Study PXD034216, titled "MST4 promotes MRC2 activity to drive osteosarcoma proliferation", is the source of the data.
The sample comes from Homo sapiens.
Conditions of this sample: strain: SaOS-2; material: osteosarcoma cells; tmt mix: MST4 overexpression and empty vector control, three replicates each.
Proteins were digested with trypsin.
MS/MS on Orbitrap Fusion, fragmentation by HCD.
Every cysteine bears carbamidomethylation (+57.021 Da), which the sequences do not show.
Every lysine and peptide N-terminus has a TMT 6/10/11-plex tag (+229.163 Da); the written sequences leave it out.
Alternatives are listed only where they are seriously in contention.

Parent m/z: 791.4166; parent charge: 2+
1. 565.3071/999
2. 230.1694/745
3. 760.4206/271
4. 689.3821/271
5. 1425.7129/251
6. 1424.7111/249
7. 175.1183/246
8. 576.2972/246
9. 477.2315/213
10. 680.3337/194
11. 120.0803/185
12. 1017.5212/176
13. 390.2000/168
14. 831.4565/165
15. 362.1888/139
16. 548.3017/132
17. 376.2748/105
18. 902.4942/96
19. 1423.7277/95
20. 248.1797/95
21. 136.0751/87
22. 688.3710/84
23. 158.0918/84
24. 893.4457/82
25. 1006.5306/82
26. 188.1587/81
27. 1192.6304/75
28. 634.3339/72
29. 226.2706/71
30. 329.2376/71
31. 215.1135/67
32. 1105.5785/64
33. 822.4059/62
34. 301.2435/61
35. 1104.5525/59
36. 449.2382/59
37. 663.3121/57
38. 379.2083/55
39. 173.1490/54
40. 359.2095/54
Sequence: CSVLAAAN[Deamidated]SVFGR - almost certain, 99%
Modifications: deamidation on N8; Formula: C65[13C]4H113N18[15N]O21S; Theoretical neutral mass: 1580.8184 Da; Error: +0.2 ppm; Bond coverage: 11 of 12; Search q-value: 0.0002; Taxon: Homo sapiens; Measured neutral mass: 1580.819 Da; Order not fixed by the main ion series: F11-G12
Interpreted peaks:
* 120.0803 = F immonium
* 158.0918 = y1-NH3
* 175.1183 = y1
* 215.1135 = y2-NH3
* 230.1694 = tag ion
* 379.2083 = y3
* 390.2000 = b1
* 449.2382 = a2
* 477.2315 = b2
* 548.3017 = a3
* 565.3071 = y5
* 576.2972 = b3
* 663.3121 = y6-NH3
* 680.3337 = y6
* 689.3821 = b4
* 760.4206 = b5
* 822.4059 = y8
* 831.4565 = b6
* 893.4457 = y9
* 902.4942 = b7
* 1006.5306 = y10
* 1017.5212 = b8
* 1104.5525 = b9
* 1192.6304 = y12